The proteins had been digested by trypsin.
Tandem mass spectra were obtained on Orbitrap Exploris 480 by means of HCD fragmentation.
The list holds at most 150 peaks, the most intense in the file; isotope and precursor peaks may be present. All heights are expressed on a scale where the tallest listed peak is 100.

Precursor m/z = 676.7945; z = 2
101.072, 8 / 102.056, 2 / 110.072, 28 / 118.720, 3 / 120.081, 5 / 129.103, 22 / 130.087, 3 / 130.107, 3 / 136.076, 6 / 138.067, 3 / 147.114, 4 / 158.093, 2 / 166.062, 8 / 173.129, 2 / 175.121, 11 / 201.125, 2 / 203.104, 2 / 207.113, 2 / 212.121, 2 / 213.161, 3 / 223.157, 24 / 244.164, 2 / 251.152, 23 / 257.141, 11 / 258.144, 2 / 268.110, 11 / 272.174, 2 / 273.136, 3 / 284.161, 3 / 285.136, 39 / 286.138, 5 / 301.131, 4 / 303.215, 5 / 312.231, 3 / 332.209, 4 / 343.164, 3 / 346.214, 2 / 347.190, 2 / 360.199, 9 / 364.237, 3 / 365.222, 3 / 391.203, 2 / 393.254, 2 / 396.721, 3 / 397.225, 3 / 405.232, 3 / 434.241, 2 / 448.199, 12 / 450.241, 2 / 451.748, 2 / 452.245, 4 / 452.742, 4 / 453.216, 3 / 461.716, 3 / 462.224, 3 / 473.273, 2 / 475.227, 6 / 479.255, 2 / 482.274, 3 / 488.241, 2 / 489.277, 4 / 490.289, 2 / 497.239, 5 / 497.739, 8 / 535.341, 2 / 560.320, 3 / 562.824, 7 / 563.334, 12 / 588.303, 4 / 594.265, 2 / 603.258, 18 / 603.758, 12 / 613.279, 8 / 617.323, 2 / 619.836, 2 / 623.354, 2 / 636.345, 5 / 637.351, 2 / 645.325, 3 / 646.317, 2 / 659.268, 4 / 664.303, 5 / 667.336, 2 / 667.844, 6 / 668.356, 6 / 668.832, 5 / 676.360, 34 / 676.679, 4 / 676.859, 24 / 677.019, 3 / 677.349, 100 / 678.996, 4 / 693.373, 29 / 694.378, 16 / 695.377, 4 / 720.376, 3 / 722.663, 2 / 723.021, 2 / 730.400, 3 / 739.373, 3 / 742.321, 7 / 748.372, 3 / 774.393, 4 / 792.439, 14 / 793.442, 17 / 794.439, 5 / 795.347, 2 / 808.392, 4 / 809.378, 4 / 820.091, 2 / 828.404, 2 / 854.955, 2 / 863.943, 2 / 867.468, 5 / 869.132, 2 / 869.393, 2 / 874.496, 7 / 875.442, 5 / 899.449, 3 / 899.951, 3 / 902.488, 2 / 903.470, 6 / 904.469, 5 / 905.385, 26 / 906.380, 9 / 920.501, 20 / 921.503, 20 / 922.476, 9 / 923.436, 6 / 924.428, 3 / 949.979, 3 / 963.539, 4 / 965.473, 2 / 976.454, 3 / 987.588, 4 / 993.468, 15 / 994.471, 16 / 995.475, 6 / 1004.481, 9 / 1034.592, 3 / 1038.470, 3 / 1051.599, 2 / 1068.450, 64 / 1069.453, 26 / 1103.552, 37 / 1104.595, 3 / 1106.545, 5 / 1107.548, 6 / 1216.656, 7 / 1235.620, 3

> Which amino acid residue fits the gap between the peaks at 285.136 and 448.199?
The separation is 163.063, consistent with tyrosine (Y) at residue mass 163.063.

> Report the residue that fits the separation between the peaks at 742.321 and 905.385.
The residue mass of tyrosine (Y) is 163.063, which matches the gap of 163.064.

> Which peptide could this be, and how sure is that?
1. FHYYEGYSMR	0.99

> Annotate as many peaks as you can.
175.121  y1
613.279  y5
742.321  y6
905.385  y7
1068.450  y8
603.258  y9++
285.136  b2
448.199  b3
158.093  y1-NH3
257.141  a2
102.056  Imm-E
110.072  Imm-H
120.081  Imm-F
136.076  Imm-Y
258.144  a2 isotope
286.138  b2 isotope
603.758  y9++ isotope
1069.453  y8 isotope
Likely also present: KTAATDGYNAIQVGFGEKR, 3+, precursor 676.02. Ions: y2 303.215, b5 473.273, y4 489.277, b6 588.303, y5 636.345, b7 645.325, y6 693.373, y7 792.439, b8 808.392, y8 920.501, b10 993.468, b11 1106.545